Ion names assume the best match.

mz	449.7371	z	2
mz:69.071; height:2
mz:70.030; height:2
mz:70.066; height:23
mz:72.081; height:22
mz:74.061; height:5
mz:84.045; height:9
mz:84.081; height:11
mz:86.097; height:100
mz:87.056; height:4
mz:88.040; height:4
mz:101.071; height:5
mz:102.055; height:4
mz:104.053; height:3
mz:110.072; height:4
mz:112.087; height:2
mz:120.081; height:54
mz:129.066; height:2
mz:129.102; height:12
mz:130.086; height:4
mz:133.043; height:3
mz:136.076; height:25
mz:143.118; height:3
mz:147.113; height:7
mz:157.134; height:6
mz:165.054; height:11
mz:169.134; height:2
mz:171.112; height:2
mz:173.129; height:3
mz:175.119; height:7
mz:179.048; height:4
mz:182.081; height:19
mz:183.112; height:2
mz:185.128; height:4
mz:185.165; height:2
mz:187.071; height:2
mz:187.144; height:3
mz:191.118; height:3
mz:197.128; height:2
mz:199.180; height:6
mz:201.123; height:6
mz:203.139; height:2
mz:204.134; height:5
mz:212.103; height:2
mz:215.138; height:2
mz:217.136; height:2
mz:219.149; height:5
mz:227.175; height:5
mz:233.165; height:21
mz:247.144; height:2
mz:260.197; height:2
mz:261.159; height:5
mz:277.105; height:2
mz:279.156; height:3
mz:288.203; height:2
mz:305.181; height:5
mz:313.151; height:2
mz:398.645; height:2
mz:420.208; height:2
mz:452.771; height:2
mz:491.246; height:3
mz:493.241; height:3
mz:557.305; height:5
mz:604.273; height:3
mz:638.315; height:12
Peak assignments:
147.113 → y1
204.134 → y2
305.181 → y3
420.208 → y4
491.246 → y5
638.315 → y6
261.159 → b2
129.102 → y1-18
130.086 → y1-17
233.165 → a2
187.071 → internal-AD
74.061 → imm. T
84.081 → imm. K-17
86.097 → imm. L/I
88.040 → imm. D
120.081 → imm. F
First choice: FLFADTGK [99%]
Molecular formula: C43H63N9O12 | Monoisotopic mass: 897.4596 Da | Precursor mass error: +0.0 ppm | Backbone bonds with an ion: 6 of 7 | From protein: Uncharacterized protein (GL50803_0090665, A0A644FBJ4) | Protein positions: 143-150 | Measured neutral mass: 897.460 Da

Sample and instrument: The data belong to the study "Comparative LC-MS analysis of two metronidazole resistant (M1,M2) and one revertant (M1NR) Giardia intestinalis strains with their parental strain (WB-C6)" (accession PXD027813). The sample was obtained from Giardia lamblia ATCC 50803. Proteolysis was carried out with trypsin. Run on Q Exactive Plus, fragmented with HCD.